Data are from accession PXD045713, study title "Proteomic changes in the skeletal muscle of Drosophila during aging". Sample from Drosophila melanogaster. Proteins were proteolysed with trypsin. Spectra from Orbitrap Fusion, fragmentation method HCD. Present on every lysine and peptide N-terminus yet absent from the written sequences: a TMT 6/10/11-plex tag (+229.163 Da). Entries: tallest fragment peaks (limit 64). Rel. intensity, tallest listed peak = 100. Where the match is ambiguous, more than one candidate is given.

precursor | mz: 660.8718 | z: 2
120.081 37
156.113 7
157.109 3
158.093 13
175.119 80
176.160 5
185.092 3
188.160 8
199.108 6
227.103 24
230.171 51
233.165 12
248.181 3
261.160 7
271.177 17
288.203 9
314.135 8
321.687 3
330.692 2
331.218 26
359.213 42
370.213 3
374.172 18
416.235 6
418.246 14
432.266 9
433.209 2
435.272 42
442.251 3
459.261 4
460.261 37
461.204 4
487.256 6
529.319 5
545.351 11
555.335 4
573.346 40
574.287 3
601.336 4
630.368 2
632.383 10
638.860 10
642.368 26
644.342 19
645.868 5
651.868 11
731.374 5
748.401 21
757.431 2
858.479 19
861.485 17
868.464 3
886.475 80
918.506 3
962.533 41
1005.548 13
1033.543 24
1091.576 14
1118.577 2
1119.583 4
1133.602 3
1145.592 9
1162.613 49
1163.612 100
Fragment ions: immonium F 120.08, y1-H2O 157.11, y1-NH3 158.09, y1 175.12, SP internal 185.09, PE-CO internal 199.11, PE internal 227.10, whole tag 230.17, FL-CO internal 233.17, FL internal 261.16, y2-NH3 271.18, y2 288.20, SPE internal 314.14, a1 331.22, b1 359.21, PEF internal 374.17, y3-NH3 418.25, a2 432.27, y3 435.27, b2-H2O 442.25, b2 460.26, SPEF internal 461.20, PEFL internal 487.26, a3 545.35, b3-H2O 555.34, b3 573.35, b4-H2O 642.37, y5-NH3 644.34, p-H2O²⁺ 651.87, y6-NH3 731.37, y6 748.40, b5 757.43, a6 858.48, y7 861.49, b6-H2O 868.46, b6 886.48, y8 962.53, a7 1005.55, b7 1033.54
Ranked matches:
#1 ETLSPEFLR (99%)
Modifications: only the fixed ones
Elemental formula: C57[13C]4H98N13[15N]O18
Calculated monoisotopic mass: 1319.7288 Da
Intensity explained: 75%
Bond coverage: 7 of 8
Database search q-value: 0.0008
Observed mass: 1319.729 Da
Residues the ladder does not order: S4-P5